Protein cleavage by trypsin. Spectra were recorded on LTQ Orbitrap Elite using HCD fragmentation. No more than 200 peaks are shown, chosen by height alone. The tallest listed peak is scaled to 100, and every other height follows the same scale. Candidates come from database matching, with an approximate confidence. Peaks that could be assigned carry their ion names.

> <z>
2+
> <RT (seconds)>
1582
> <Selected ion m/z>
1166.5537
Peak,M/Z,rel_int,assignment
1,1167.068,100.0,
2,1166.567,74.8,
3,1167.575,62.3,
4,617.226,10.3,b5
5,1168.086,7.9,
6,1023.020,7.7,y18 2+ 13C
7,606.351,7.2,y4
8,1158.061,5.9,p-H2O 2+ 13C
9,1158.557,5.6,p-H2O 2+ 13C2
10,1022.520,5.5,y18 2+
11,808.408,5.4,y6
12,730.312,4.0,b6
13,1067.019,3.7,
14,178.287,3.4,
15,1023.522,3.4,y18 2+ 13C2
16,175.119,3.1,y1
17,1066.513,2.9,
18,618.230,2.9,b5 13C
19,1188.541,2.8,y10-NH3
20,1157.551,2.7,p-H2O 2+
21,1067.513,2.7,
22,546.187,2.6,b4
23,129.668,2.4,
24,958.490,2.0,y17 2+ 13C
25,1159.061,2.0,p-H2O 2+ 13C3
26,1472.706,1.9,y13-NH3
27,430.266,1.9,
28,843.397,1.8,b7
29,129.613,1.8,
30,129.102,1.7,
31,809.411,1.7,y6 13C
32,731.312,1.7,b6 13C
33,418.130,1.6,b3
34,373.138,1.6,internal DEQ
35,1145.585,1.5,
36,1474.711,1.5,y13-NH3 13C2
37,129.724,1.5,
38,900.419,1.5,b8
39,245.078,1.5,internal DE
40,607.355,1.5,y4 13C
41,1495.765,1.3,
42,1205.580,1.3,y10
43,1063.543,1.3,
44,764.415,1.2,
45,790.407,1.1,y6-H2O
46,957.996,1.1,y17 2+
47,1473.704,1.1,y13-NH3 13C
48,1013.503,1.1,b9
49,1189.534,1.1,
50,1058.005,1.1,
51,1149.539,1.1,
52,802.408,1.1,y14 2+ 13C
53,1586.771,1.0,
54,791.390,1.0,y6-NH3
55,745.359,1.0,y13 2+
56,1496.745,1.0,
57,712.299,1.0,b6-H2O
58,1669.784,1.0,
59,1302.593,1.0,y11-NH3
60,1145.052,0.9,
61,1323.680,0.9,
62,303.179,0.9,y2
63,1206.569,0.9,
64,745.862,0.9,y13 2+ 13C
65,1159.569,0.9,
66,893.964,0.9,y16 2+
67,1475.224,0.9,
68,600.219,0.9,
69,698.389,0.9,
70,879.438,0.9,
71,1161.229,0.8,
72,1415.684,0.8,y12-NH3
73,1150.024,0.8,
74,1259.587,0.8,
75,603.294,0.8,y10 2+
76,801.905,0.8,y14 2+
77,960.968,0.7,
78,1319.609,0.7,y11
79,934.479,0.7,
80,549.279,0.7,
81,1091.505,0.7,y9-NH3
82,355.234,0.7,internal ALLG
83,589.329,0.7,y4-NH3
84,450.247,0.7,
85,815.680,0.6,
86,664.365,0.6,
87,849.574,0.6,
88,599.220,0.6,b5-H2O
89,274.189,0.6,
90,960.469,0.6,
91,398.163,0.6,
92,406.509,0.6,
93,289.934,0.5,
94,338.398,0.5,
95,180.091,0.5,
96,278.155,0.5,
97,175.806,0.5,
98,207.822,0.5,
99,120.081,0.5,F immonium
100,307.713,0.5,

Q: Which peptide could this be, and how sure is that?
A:
1) (ac)-MDEQALLGLNPNADSDFRQR (confidence 0.99)

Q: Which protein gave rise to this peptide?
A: Exportin-T (Xpot, Q9CRT8), residues 1 to 20.